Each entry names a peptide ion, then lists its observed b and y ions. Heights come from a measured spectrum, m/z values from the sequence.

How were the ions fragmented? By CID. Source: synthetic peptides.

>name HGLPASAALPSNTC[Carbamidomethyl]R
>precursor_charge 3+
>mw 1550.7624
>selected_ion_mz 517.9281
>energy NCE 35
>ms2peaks
{175.119, 1} y1
{195.088, 1} b2
{203.116, 1} b4^2+
{238.634, 1} b5^2+
{282.150, 1} b6^2+
{317.669, 4} b7^2+
{319.140, 1} y5^2+
{335.150, 1} y2
{353.188, 37} b8^2+
{367.666, 41} y6^2+
{405.224, 1} b4
{409.730, 100} b9^2+
{424.208, 5} y7^2+
{436.197, 2} y3
{458.256, 4} b10^2+
{459.727, 1} y8^2+
{476.262, 1} b5
{495.245, 1} y9^2+
{501.772, 3} b11^2+
{538.761, 1} y10^2+
{550.240, 2} y4
{558.793, 1} b12^2+
{563.294, 1} b6
{574.280, 1} y11^2+
{609.317, 3} b13^2+
{634.331, 4} b7
{637.272, 3} y5
{679.348, 1} y13^2+
{689.333, 1} b14^2+
{705.368, 38} b8
{734.325, 81} y6
{818.452, 18} b9
{847.409, 2} y7
{915.505, 1} b10
{918.446, 1} y8
{989.483, 1} y9
{1002.537, 1} b11
{1076.515, 1} y10
//

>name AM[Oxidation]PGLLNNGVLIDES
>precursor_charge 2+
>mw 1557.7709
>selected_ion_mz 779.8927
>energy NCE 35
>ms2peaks
{219.080, 1} b2
{235.092, 1} y2
{316.133, 1} b3
{350.119, 24} y3
{373.154, 1} b4
{463.203, 9} y4
{486.238, 19} b5
{576.288, 35} y5
{599.322, 25} b6
{675.356, 7} y6
{713.365, 23} b7
{732.377, 9} y7
{827.408, 7} b8
{846.420, 9} y8
{884.429, 4} b9
{960.463, 19} y9
{983.498, 53} b10
{1073.547, 23} y10
{1096.582, 31} b11
{1186.631, 3} y11
{1209.666, 100} b12
{1243.653, 1} y12
{1324.693, 13} b13
{1340.706, 6} y13
//

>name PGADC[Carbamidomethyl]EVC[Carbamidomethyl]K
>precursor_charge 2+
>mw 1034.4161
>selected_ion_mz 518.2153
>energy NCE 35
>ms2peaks
{147.113, 1} y1
{155.081, 7} b2
{226.119, 13} b3
{268.131, 1} y4^2+
{307.143, 30} y2
{341.146, 83} b4
{348.146, 1} y5^2+
{406.212, 21} y3
{441.178, 1} y7^2+
{469.689, 3} y8^2+
{501.176, 6} b5
{535.254, 6} y4
{630.219, 17} b6
{695.285, 100} y5
{729.287, 26} b7
{810.312, 28} y6
{881.349, 32} y7
{889.318, 19} b8
{938.371, 55} y8
//

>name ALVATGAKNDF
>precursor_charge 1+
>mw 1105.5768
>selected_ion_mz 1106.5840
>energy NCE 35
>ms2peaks
{355.234, 1} b4
{395.156, 1} y3
{456.282, 2} b5
{513.303, 4} b6
{523.251, 23} y4
{584.340, 14} b7
{594.288, 10} y5
{651.310, 23} y6
{712.435, 7} b8
{752.357, 38} y7
{823.394, 39} y8
{826.478, 29} b9
{922.463, 17} y9
{941.505, 100} b10
{1035.547, 2} y10
//

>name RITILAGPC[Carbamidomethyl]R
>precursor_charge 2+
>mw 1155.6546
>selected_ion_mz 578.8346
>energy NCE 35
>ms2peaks
{175.119, 18} y1
{270.192, 5} b2
{299.208, 1} b5^2+
{335.150, 3} y2
{337.176, 1} y6^2+
{363.237, 3} b7^2+
{371.240, 5} b3
{393.718, 1} y7^2+
{432.202, 13} y3
{444.242, 1} y8^2+
{484.324, 25} b4
{489.224, 34} y4
{491.779, 2} b9^2+
{560.261, 44} y5
{597.408, 46} b5
{668.445, 82} b6
{673.345, 33} y6
{725.467, 91} b7
{786.429, 17} y7
{822.520, 4} b8
{887.477, 67} y8
{982.550, 41} b9
{1000.561, 100} y9
//

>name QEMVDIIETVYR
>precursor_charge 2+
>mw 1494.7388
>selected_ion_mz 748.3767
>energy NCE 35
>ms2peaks
{258.108, 7} b2
{338.182, 19} y2
{389.149, 17} b3
{437.251, 15} y3
{447.258, 2} y7^2+
{488.217, 15} b4
{538.298, 30} y4
{554.306, 3} y9^2+
{603.244, 8} b5
{667.341, 67} y5
{684.347, 9} y11^2+
{716.328, 37} b6
{780.425, 100} y6
{829.412, 10} b7
{893.509, 24} y7
{958.455, 7} b8
{1008.536, 57} y8
{1059.503, 2} b9
{1107.604, 26} y9
{1158.571, 3} b10
{1238.645, 24} y10
{1321.634, 6} b11
{1367.688, 2} y11
//

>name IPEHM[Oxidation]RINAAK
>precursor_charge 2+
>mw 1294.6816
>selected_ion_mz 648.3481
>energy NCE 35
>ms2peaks
{211.144, 1} b2
{218.150, 3} y2
{289.187, 4} y3
{340.187, 4} b3
{390.695, 1} b6^2+
{403.230, 8} y4
{410.229, 1} y7^2+
{447.237, 13} b7^2+
{477.246, 5} b4
{478.758, 31} y8^2+
{504.258, 7} b8^2+
{516.314, 5} y5
{539.777, 19} b9^2+
{543.280, 23} y9^2+
{575.295, 63} b10^2+
{591.806, 100} y10^2+
{624.281, 4} b5
{672.415, 6} y6
{780.382, 3} b6
{819.451, 8} y7
{893.466, 9} b7
{956.509, 13} y8
{1007.509, 5} b8
{1078.546, 6} b9
{1085.552, 11} y9
{1149.583, 7} b10
//

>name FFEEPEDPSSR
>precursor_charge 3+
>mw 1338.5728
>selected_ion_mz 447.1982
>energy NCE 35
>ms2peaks
{175.095, 1} y3^2+
{175.119, 1} y1
{262.151, 1} y2
{281.135, 1} y5^2+
{295.144, 19} b2
{345.656, 1} y6^2+
{394.183, 40} y7^2+
{424.187, 4} b3
{458.704, 3} y8^2+
{523.225, 100} y9^2+
{553.229, 3} b4
{561.263, 7} y5
{596.759, 44} y10^2+
{650.282, 1} b5
{690.305, 1} y6
{779.325, 1} b6
{787.358, 12} y7
{894.352, 1} b7
{916.401, 1} y8
//

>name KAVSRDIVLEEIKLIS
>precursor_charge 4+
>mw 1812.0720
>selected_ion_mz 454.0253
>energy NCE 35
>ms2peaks
{150.108, 1} b3^2+
{181.452, 1} b5^3+
{200.139, 1} b2
{219.134, 1} y2
{230.660, 1} y4^2+
{257.489, 1} b7^3+
{287.202, 3} y5^2+
{290.512, 1} b8^3+
{299.208, 1} b3
{328.206, 2} b9^3+
{332.218, 1} y3
{351.723, 2} y6^2+
{385.730, 1} b7^2+
{386.240, 1} b4
{414.235, 6} b11^3+
{435.264, 14} b8^2+
{460.313, 6} y4
{472.787, 1} y8^2+
{476.620, 1} y12^3+
{494.628, 1} b13^3+
{505.631, 1} y13^3+
{522.321, 1} y9^2+
{542.341, 1} b5
{570.017, 100} b15^3+
{573.397, 8} y5
{620.848, 24} b11^2+
{636.376, 1} y11^2+
{657.368, 1} b6
{677.390, 6} b12^2+
{702.440, 7} y6
{714.427, 1} y12^2+
{741.438, 7} b13^2+
{770.452, 1} b7
{797.980, 6} b14^2+
{807.477, 1} y14^2+
{831.482, 1} y7
{842.996, 1} y15^2+
{854.522, 1} b15^2+
{869.520, 1} b8
{944.566, 1} y8
{982.604, 1} b9
{1043.635, 1} y9
{1353.774, 1} b12
//

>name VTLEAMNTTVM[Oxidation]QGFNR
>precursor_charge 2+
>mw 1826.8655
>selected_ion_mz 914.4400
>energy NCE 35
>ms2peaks
{289.162, 8} y2
{314.207, 2} b3
{436.230, 8} y3
{443.250, 6} b4
{484.735, 2} y8^2+
{493.252, 33} y4
{514.287, 8} b5
{535.258, 1} y9^2+
{592.280, 1} y10^2+
{621.310, 31} y5
{645.328, 15} b6
{693.319, 2} y12^2+
{757.840, 6} y13^2+
{759.371, 12} b7
{768.346, 100} y6
{814.382, 21} y14^2+
{860.418, 20} b8
{864.906, 3} y15^2+
{867.414, 33} y7
{961.466, 5} b9
{968.462, 43} y8
{1060.534, 19} b10
{1069.510, 30} y9
{1183.552, 37} y10
{1207.570, 13} b11
{1314.593, 23} y11
{1335.628, 15} b12
{1385.630, 17} y12
{1392.650, 7} b13
{1514.673, 2} y13
{1539.718, 9} b14
{1627.757, 1} y14
{1653.761, 6} b15
//

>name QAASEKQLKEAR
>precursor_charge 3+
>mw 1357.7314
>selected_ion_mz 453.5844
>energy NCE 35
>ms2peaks
{175.119, 2} y1
{188.103, 1} y3^2+
{200.103, 5} b2
{246.156, 49} y2
{252.150, 2} y4^2+
{271.140, 2} b3
{308.692, 3} y5^2+
{358.172, 1} b4
{372.188, 1} b7^2+
{372.722, 12} y6^2+
{375.199, 12} y3
{436.769, 54} y7^2+
{487.215, 2} b5
{492.777, 4} b9^2+
{501.291, 11} y8^2+
{503.294, 11} y4
{544.807, 26} y9^2+
{557.299, 12} b10^2+
{580.325, 100} y10^2+
{592.817, 2} b11^2+
{615.310, 1} b6
{615.844, 20} y11^2+
{616.378, 20} y5
{743.368, 1} b7
{744.436, 3} y6
{856.452, 1} b8
{872.531, 1} y7
{1001.574, 1} y8
//

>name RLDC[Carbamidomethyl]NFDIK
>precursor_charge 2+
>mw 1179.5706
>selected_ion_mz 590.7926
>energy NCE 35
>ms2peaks
{260.197, 30} y2
{270.192, 1} b2
{273.129, 1} b4^2+
{330.150, 1} b5^2+
{375.224, 1} y3
{385.219, 11} b3
{398.687, 1} y6^2+
{403.684, 1} b6^2+
{456.200, 1} y7^2+
{461.198, 1} b7^2+
{512.742, 1} y8^2+
{517.740, 1} b8^2+
{522.292, 1} y4
{545.250, 2} b4
{636.335, 1} y5
{659.293, 3} b5
{796.366, 8} y6
{806.361, 3} b6
{911.393, 1} y7
{921.388, 100} b7
{1024.477, 1} y8
{1034.472, 19} b8
//

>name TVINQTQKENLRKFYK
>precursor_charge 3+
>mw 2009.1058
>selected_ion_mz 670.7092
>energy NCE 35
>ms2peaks
{201.123, 3} b2
{229.126, 1} y3^2+
{293.173, 1} y4^2+
{310.176, 1} y2
{314.207, 2} b3
{371.224, 1} y5^2+
{428.250, 2} b4
{457.245, 1} y3
{457.259, 1} b8^2+
{484.787, 3} y7^2+
{549.309, 2} y8^2+
{556.309, 3} b5
{578.801, 1} b10^2+
{585.340, 3} y4
{613.356, 6} y9^2+
{635.344, 4} b11^2+
{677.385, 1} y10^2+
{713.394, 2} b12^2+
{727.909, 13} y11^2+
{741.441, 2} y5
{777.442, 4} b13^2+
{785.415, 6} b7
{791.939, 10} y12^2+
{848.960, 56} y13^2+
{850.976, 8} b14^2+
{854.525, 2} y6
{905.502, 100} y14^2+
{913.510, 1} b8
{932.507, 30} b15^2+
{955.036, 1} y15^2+
{968.568, 2} y7
{1042.553, 3} b9
{1097.610, 1} y8
{1156.596, 1} b10
{1225.705, 1} y9
{1269.680, 1} b11
{1353.764, 1} y10
{1425.781, 1} b12
{1454.811, 1} y11
{1582.870, 1} y12
//